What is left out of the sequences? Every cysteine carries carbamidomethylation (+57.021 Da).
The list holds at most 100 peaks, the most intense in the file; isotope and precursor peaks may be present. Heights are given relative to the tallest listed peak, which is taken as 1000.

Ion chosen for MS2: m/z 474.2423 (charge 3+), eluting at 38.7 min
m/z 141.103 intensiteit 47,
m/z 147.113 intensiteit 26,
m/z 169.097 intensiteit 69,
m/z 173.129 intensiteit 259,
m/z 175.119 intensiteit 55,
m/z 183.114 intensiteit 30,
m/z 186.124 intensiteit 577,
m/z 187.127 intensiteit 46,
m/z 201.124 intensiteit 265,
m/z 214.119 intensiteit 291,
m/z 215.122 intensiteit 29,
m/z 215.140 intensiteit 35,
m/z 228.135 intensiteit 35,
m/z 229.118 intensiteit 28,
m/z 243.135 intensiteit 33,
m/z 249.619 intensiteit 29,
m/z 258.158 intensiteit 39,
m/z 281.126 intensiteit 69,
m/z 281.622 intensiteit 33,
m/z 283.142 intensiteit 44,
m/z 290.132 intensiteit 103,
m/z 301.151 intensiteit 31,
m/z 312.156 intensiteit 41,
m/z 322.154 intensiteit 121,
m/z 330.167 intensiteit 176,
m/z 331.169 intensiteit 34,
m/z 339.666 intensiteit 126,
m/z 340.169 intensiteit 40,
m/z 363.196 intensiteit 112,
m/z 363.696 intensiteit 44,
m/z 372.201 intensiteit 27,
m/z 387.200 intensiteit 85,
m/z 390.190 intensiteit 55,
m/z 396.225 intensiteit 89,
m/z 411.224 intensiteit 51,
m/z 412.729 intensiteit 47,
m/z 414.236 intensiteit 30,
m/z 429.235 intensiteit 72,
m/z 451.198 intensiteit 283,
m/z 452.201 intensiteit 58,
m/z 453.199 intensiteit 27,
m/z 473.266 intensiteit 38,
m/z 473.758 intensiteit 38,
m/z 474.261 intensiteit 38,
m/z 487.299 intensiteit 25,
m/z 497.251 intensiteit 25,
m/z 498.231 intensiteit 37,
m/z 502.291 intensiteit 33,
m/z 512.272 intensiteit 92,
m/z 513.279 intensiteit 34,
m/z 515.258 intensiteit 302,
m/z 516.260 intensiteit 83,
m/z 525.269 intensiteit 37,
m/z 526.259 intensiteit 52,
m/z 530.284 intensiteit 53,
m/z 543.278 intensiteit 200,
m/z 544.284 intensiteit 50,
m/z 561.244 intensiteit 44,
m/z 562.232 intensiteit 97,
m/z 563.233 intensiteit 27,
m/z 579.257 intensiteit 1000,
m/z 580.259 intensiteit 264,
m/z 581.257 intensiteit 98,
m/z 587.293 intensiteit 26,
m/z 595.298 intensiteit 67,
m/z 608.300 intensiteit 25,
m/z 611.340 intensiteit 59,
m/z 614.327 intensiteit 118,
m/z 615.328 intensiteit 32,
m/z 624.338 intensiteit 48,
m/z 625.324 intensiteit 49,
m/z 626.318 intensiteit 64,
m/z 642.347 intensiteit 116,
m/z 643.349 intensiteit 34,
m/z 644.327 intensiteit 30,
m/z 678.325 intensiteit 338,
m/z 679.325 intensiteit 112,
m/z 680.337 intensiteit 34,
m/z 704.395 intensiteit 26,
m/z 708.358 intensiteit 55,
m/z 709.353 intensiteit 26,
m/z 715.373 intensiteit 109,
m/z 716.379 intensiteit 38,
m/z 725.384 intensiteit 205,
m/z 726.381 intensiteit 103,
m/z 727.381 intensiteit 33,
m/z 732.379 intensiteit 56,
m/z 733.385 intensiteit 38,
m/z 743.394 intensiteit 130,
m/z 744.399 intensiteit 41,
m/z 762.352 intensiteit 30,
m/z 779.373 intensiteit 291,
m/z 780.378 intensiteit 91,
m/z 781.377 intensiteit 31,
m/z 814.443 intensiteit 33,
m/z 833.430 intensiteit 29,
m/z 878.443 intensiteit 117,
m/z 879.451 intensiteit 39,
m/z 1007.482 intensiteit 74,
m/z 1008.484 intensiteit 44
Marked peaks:
* 175.119 = y(1) +R
* 322.154 = y(2) +M[Oxidation]
* 451.198 = y(3) +E
* 579.257 = y(4) +Q
* 290.132 = y(4)++
* 678.325 = y(5) +V
* 339.666 = y(5)++
* 779.373 = y(6) +T
* 390.190 = y(6)++
* 878.443 = y(7) +V
* 1007.482 = y(8) +E
* 214.119 = b(2) +NV
* 301.151 = b(3) +S
* 414.236 = b(4) +L
* 543.278 = b(5) +E
* 642.347 = b(6) +V
* 743.394 = b(7) +T
* 258.158 = y(2)-CH4SO
* 387.200 = y(3)-CH4SO
* 515.258 = y(4)-CH4SO
* 561.244 = y(4)-H2O
* 562.232 = y(4)-NH3
* 281.126 = y(4)-H2O++
* 281.622 = y(4)-NH3++
* 614.327 = y(5)-CH4SO
* 715.373 = y(6)-CH4SO
* 762.352 = y(6)-NH3
* 814.443 = y(7)-CH4SO
* 595.298 = y(10)-H2O++
* 283.142 = b(3)-H2O
* 396.225 = b(4)-H2O
* 525.269 = b(5)-H2O
* 624.338 = b(6)-H2O
* 625.324 = b(6)-NH3
* 725.384 = b(7)-H2O
* 186.124 = a(2)
* 173.129 = SL-CO internal
* 183.114 = SL-H2O internal
* 201.124 = SL internal
* 215.140 = LE-CO internal
* 228.135 = VQ internal
* 229.118 = EV internal
* 243.135 = LE internal
* 312.156 = SLE-H2O internal
* 330.167 = SLE internal
* 429.235 = VSLE internal
* 187.127 = a(2) iso1
* 215.122 = b(2) iso1
* 331.169 = SLE internal iso1
* 340.169 = y(5)++ iso1
* 452.201 = y(3) iso1
* 516.260 = y(4)-CH4SO iso1
* 544.284 = b(5) iso1
* 563.233 = y(4)-NH3 iso1
* 580.259 = y(4) iso1
* 615.328 = y(5)-CH4SO iso1
* 643.349 = b(6) iso1
* 679.325 = y(5) iso1
* 716.379 = y(6)-CH4SO iso1
* 744.399 = b(7) iso1
* 780.378 = y(6) iso1
* 781.377 = y(6) iso2
* 879.451 = y(7) iso1
* 1008.484 = y(8) iso1
Proposed peptide: NVSLEVTVQEM[Oxidation]R, probability 99%
PTMs: oxidation on M11; Formula: C58H101N17O22S; Calculated mass: 1419.7028 Da; Intensity explained: 82%; Cleavages seen: 10 of 11; Species: Homo sapiens; Neutral mass: 1419.705 Da; Order not fixed by the main ion series: N1-V2

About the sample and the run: Sample species: Homo sapiens. Proteolysis: trypsin. Ions fragmented via HCD.